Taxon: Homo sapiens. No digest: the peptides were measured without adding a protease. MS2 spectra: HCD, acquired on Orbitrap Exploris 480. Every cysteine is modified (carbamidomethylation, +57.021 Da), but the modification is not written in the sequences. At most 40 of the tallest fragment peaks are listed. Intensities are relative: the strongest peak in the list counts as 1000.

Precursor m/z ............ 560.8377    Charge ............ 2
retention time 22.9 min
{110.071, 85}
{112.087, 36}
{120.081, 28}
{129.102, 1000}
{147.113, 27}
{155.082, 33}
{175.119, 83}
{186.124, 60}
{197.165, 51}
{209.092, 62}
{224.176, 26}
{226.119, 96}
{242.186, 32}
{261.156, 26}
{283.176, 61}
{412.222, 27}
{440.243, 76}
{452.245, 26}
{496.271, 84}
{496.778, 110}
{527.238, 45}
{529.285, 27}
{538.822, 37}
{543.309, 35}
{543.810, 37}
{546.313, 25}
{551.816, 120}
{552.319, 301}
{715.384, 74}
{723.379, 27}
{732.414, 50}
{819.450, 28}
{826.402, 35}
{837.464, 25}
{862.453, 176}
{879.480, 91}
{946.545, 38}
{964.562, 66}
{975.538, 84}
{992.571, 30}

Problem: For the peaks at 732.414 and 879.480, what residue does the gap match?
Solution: A gap of 147.066 fits phenylalanine (F), residue mass 147.068.

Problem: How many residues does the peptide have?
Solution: Residues: 9.

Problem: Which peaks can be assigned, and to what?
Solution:
mz,ion
112.087,imm(R-NH3)
120.081,imm(F)
175.119,y1
224.176,b2-H2O
242.186,b2
440.243,y7 2+
496.778,y8 2+
529.285,y4-NH3
546.313,y4
552.319,precursor-NH3 2+
715.384,y6-NH3
732.414,y6
862.453,y7-NH3
879.480,y7
946.545,b8
975.538,y8-NH3
992.571,y8

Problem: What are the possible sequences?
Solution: KLFSVTRNR
Conf.: 0.99

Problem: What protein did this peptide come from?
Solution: Nuclear pore complex protein Nup160 (NUP160, Q12769), residues 93 to 101.

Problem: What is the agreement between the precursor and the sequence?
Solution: Using the theoretical m/z of 560.8329, one obtains an error of +8.5 ppm.